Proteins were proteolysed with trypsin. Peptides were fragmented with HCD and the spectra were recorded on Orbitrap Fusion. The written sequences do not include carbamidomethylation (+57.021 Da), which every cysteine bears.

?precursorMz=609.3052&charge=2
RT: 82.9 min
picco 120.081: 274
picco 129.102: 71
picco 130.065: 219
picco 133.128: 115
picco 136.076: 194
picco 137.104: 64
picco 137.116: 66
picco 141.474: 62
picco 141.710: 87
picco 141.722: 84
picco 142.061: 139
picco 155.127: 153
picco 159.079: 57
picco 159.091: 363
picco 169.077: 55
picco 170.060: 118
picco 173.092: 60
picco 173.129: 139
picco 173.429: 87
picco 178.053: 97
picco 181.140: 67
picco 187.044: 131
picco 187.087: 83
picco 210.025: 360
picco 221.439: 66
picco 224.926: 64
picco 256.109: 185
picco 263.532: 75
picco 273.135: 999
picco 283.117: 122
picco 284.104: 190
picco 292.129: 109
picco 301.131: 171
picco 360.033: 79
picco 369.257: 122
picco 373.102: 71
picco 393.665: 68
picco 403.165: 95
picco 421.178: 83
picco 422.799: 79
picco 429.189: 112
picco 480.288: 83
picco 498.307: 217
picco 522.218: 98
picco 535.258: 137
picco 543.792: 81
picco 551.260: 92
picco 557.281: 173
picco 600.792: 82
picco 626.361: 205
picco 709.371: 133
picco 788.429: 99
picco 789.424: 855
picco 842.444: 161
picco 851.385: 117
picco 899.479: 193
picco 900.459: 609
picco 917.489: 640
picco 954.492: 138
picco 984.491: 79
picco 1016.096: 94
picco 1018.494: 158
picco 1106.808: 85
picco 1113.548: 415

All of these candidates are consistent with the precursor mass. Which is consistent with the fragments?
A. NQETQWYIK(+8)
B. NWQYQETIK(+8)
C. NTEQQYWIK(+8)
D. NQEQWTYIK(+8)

Best fit: B
A count of matched b and y ions gives 1 for A, 8 for B, 1 for C and 1 for D.

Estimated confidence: near certain, 99%
Fragment assignments: 273.135 is a_2, 789.424 is y_6, 917.489 is y_7, 900.459 is y_7-17, 159.091 is immonium W, 498.307 is y_4, 626.361 is y_5, 136.076 is immonium Y, 899.479 is y_7-18, 284.104 is b_2-17, 301.131 is b_2, 155.127 is y_1, 283.117 is b_2-18, 369.257 is y_3, 429.189 is b_3, 292.129 is QY internal, 522.218 is YQET internal, 480.288 is y_4-18, 600.792 is precursor-17^2+, 137.116 is y_1-18